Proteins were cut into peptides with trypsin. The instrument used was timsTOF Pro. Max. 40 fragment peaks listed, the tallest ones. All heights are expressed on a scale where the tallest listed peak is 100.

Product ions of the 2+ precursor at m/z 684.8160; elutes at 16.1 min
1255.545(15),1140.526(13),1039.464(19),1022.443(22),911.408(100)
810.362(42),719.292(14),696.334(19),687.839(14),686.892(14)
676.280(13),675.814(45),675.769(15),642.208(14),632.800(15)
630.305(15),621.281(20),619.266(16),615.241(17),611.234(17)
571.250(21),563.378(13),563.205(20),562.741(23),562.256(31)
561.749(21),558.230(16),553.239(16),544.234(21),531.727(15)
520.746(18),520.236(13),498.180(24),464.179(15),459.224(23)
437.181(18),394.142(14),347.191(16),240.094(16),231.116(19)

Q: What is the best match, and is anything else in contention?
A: IDTQTDNYAAEK (99%)

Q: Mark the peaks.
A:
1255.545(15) [y11],1140.526(13) [y10],1039.464(19) [y9],1022.443(22) [b9],911.408(100) [y8]
810.362(42) [y7],719.292(14) [unassigned],696.334(19) [unassigned],687.839(14) [unassigned],686.892(14) [unassigned]
676.280(13) [unassigned],675.814(45) [prec-H2O²⁺],675.769(15) [unassigned],642.208(14) [unassigned],632.800(15) [unassigned]
630.305(15) [unassigned],621.281(20) [unassigned],619.266(16) [y11-H2O²⁺],615.241(17) [unassigned],611.234(17) [unassigned]
571.250(21) [unassigned],563.378(13) [unassigned],563.205(20) [unassigned],562.741(23) [unassigned],562.256(31) [y10-NH3²⁺]
561.749(21) [y10-H2O²⁺],558.230(16) [unassigned],553.239(16) [unassigned],544.234(21) [unassigned],531.727(15) [unassigned]
520.746(18) [unassigned],520.236(13) [y9²⁺],498.180(24) [unassigned],464.179(15) [int DNYA],459.224(23) [unassigned]
437.181(18) [unassigned],394.142(14) [unassigned],347.191(16) [y3],240.094(16) [unassigned],231.116(19) [unassigned]

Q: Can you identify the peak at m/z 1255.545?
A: The signal at m/z 1255.545 is annotated y11: the last 11 residues (DTQTDNYAAEK), charge 1+.

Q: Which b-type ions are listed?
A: b9.